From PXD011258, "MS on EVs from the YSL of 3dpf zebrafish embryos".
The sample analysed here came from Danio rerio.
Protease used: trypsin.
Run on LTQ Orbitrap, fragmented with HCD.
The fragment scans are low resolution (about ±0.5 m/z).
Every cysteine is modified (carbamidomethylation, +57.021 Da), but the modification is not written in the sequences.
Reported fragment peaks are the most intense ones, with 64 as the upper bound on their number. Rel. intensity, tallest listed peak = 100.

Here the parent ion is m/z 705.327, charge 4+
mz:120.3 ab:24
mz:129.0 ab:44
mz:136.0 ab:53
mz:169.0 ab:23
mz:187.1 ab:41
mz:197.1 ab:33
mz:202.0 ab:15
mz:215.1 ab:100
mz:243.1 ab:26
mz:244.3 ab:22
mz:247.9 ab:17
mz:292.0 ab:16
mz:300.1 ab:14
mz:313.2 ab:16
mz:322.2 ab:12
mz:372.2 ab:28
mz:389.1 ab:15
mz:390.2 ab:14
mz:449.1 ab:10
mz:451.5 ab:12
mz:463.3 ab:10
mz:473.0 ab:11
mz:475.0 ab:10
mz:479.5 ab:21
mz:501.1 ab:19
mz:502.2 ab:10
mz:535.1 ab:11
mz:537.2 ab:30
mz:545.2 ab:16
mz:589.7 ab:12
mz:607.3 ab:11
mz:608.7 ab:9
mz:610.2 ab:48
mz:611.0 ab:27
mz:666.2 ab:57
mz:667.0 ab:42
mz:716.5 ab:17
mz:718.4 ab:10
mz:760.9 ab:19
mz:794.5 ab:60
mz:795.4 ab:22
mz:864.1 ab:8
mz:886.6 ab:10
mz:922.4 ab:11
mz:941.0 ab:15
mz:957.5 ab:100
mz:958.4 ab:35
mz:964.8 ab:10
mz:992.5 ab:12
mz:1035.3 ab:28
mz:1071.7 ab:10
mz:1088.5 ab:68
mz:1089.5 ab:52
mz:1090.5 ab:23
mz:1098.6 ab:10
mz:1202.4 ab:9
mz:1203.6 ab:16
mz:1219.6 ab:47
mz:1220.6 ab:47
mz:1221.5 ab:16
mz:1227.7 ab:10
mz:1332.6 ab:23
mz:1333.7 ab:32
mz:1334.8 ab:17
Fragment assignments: 322.2 -> y2; 537.2 -> y4; 666.2 -> y5; 794.5 -> y6; 957.5 -> y7; 479.5 -> y7++; 1088.5 -> y8; 1219.6 -> y9; 610.2 -> y9++; 1332.6 -> y10; 667.0 -> y10++; 716.5 -> y11++; 243.1 -> b2; 372.2 -> b3-H2O; 535.1 -> b4-H2O; 922.4 -> b16-H2O++; 215.1 -> a2; 120.3 -> imm(F); 136.0 -> imm(Y); 795.4 -> y6 M+1; 958.4 -> y7 M+1; 1089.5 -> y8 M+1
Best match: ELFYKADGESCSVLMMYQESKFR - 0.99
PTMs: only the fixed ones | Formula: C124H188N30O39S3 | Monoisotopic mass: 2817.2812 Da | Explained intensity: 55% | Backbone bonds with an ion: 10 of 22 | Taxon: Bos taurus | Observed mass: 2817.279 Da | Stretches of unproven order: E1-L2, F3-S12, S20-K21, F22-R23